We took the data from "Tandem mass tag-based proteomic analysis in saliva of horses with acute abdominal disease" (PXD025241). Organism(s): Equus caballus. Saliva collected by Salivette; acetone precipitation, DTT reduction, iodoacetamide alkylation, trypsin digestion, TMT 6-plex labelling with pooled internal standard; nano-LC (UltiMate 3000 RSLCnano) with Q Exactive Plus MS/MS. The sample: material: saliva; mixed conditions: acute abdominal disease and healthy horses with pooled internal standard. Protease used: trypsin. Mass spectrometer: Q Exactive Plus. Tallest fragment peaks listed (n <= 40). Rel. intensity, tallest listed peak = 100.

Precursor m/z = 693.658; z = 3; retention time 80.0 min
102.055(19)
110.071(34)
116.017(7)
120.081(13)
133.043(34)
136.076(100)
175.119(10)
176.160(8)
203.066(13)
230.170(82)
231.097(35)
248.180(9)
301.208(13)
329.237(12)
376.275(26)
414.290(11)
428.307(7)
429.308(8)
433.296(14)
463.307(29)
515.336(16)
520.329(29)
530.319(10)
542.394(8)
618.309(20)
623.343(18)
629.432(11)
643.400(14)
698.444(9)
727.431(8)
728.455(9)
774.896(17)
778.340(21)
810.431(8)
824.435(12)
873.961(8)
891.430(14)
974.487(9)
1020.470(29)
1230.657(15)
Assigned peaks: 376.275 -> y1 +K(tmt); 463.307 -> y2 +S; 623.343 -> y3 +C(cam); 618.309 -> b3 +(tmt)-C(cam)ID; 778.340 -> b4 +C(cam); 891.430 -> b5 +L; 1020.470 -> b6 +E; 102.055 -> imm. E; 133.043 -> imm. C(cam); 136.076 -> imm. Y; 230.170 -> whole tag
Putative peptide: (tmt)-C(cam)IDC(cam)LEYSDAC(cam)SK(tmt)
Match confidence: 99%
Alternatives: none
Mods: a TMT 6/10/11-plex tag on the N-terminus, carbamidomethylation on C1, carbamidomethylation on C4, carbamidomethylation on C11 and a TMT 6/10/11-plex tag on K13 | Calculated monoisotopic mass: 2077.9524 Da | Intensity explained: 51% | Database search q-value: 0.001 | Protein match: Double-headed protease inhibitor, submandibular gland (A0A3Q2H485) | Location: 55-67 | Protein's organism: Equus caballus | Observed mass: 2077.952 Da | Residues the ladder does not order: C1-D3, Y7-A10